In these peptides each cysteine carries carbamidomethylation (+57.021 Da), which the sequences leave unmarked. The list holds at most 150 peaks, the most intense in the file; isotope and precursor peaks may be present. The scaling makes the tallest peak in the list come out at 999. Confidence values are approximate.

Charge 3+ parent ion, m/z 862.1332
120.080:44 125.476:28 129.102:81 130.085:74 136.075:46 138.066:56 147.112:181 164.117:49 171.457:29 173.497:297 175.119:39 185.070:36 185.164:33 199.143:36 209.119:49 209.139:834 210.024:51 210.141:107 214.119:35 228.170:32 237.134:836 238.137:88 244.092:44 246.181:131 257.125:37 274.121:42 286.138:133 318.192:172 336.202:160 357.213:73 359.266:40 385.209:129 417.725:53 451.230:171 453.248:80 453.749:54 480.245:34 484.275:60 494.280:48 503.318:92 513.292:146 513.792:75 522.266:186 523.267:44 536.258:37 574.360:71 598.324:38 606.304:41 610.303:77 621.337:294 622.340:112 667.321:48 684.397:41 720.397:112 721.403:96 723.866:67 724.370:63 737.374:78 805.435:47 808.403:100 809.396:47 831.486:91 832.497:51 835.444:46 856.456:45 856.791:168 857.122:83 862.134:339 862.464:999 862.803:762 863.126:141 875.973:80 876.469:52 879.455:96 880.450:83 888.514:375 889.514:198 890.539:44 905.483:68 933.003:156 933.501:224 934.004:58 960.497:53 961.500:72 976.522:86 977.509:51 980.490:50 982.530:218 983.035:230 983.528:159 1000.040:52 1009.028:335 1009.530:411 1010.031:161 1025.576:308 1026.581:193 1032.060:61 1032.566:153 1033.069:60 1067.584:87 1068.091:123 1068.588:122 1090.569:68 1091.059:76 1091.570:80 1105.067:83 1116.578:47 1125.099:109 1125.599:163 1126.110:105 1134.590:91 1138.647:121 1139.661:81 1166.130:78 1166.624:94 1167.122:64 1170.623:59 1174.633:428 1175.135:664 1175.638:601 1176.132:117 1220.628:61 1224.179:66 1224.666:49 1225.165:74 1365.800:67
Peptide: HVVDAVVNAANENLLHGSGLAGSLVK
Est. probability: 99%
Mods: none
Cleavages seen: 22 of 25
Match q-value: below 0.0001
Fragment annotation: y1-H2O at 129.102; y1-NH3 at 130.085; y1 at 147.112; internal VV at 199.143; a2 at 209.139; a2 iso1 at 210.141; internal VN at 214.119; y2-H2O at 228.170; b2 at 237.134; b2 iso1 at 238.137; internal NE at 244.092; y2 at 246.181; internal NAA at 257.125; internal VDA at 286.138; b3-H2O at 318.192; b3 at 336.202; internal GSLV at 357.213; y3 at 359.266; internal VVDA at 385.209; b8²⁺ at 417.725; b4 at 451.230; b9²⁺ at 453.248; b9²⁺ iso1 at 453.749; b10-NH3²⁺ at 480.245; y5 at 503.318; y11²⁺ at 513.292; y11²⁺ iso1 at 513.792; b5 at 522.266; b5 iso1 at 523.267; y6 at 574.360; b12²⁺ at 610.303; b6 at 621.337; b6 iso1 at 622.340; b13²⁺ at 667.321; b7 at 720.397; b7 iso1 at 721.403; b14²⁺ at 723.866; b14²⁺ iso1 at 724.370; y9 at 831.486; y9 iso1 at 832.497; p-NH3³⁺ at 856.456; p³⁺ at 862.134; p³⁺ iso1 at 862.464; p³⁺ iso2 at 862.803; y18²⁺ at 875.973; y18²⁺ iso1 at 876.469; y10 at 888.514; y10 iso1 at 889.514; b9 at 905.483; y19²⁺ at 933.003; y19²⁺ iso1 at 933.501; y19²⁺ iso2 at 934.004; b10 at 976.522; y20²⁺ at 982.530; y20²⁺ iso1 at 983.035; y20²⁺ iso2 at 983.528; y11 at 1025.576; y11 iso1 at 1026.581; y21²⁺ at 1032.060; y22²⁺ at 1067.584; y22²⁺ iso1 at 1068.091; y22²⁺ iso2 at 1068.588; b11 at 1090.569; b11 iso1 at 1091.570; b23-NH3²⁺ at 1105.067; y23-NH3²⁺ at 1116.578; y23²⁺ at 1125.099; y23²⁺ iso1 at 1125.599; y23²⁺ iso2 at 1126.110; y12 at 1138.647; y24-NH3²⁺ at 1166.130; y24-NH3²⁺ iso1 at 1166.624; y24-NH3²⁺ iso2 at 1167.122; y24²⁺ at 1174.633; y24²⁺ iso1 at 1175.135; y24²⁺ iso2 at 1175.638; y24²⁺ iso3 at 1176.132; y25²⁺ at 1224.179; y14 at 1365.800

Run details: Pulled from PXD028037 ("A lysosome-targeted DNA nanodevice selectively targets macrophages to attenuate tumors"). Sample origin: Mus musculus. The study asks why tumor-associated macrophages cross-present antigens poorly, linking this to hyperactive lysosomal cysteine protease activity, and tests a lysosome-targeted DNA nanodevice (E64-DNA) that inhibits these proteases in mouse tumor models. Proteomics compared whole-cell lysates of M1 and M2 bone marrow-derived macrophages and sorted M1-like and M2-like tumor-associated macrophages. Cells lysed in 4% sodium deoxycholate, reduced with DTT, alkylated with iodoacetamide, trypsin digested overnight, SDC removed by TFA precipitation, desalted on Oasis HLB µElution plate; LC-MS/MS on Orbitrap Fusion Lumos. Proteolytic enzyme: trypsin. Note that the data were acquired on Orbitrap Fusion Lumos with HCD fragmentation.